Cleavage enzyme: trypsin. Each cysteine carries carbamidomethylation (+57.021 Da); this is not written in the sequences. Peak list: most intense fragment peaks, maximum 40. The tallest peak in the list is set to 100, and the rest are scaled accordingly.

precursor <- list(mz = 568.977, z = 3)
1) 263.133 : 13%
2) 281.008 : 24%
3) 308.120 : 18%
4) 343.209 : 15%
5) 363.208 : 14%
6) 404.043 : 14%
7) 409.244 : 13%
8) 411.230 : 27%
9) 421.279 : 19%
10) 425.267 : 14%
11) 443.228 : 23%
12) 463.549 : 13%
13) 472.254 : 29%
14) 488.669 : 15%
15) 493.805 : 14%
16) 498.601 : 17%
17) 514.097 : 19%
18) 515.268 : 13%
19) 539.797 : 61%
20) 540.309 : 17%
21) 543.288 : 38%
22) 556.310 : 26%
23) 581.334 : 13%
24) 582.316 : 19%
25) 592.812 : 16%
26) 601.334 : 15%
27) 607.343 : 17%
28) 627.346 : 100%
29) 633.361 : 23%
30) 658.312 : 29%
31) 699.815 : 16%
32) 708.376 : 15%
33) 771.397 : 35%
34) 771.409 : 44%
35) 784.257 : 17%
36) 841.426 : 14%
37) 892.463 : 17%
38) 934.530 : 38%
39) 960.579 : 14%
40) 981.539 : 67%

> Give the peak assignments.
y3 343.209; b8^2 411.230; internal PPLL 421.279; b4 443.228; y4 472.254; y10^2 539.797; y5 543.288; b5 556.310; internal PPLLDA 607.343; b6 627.346; y6 658.312; y7 771.397; b9 934.530; y9 981.539

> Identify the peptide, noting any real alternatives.
KNEALAPPLLDAEPAR (prob. 99%)

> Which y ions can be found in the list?
y3, y4, y5, y6, y7, y9 and y10.

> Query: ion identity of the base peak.
m/z 627.346, ion b6, the first 6 residues (KNEALA), charge 1+.

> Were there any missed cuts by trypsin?
The number of missed sites is 1: after K1.